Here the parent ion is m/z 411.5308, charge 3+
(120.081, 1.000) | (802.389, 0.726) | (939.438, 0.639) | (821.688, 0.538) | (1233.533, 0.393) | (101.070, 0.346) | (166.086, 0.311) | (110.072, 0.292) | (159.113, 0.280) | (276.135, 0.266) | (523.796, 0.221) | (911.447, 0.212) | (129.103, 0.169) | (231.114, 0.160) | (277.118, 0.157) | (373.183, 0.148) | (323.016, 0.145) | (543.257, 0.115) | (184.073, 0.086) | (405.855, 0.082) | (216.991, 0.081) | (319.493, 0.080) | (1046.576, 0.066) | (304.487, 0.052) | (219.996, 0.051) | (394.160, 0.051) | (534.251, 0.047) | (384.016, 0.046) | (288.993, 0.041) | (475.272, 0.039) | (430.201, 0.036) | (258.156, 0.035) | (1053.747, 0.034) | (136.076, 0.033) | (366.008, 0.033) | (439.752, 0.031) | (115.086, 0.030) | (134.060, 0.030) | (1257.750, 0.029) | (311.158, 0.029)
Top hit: TRDGTRDHQF 99%
Monoisotopic mass: 1231.5694 Da | Precursor error: +1.0 ppm | Intensity explained: 50% | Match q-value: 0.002 | Taxon: Homo sapiens | Neutral mass: 1231.571 Da | Order not shown by the fragments: T1-R2, T5-H8
Peak labels: 166.086 = y(1)+, 258.156 = b(2)+, 373.183 = b(3)+, 430.201 = b(4)+, 939.438 = b(8)+, 534.251 = b(9)++, 276.135 = y(2)-H2O+, 277.118 = y(2)-NH3+, 911.447 = a(8)+, 405.855 = p-NH3+++, 101.070 = Imm-Q, 110.072 = Imm-H, 120.081 = Imm-F

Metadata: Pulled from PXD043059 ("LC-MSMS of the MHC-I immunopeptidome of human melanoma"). The sample under study is from Homo sapiens. Prep note: protease digestion skipped. The spectra were recorded on orbitrap.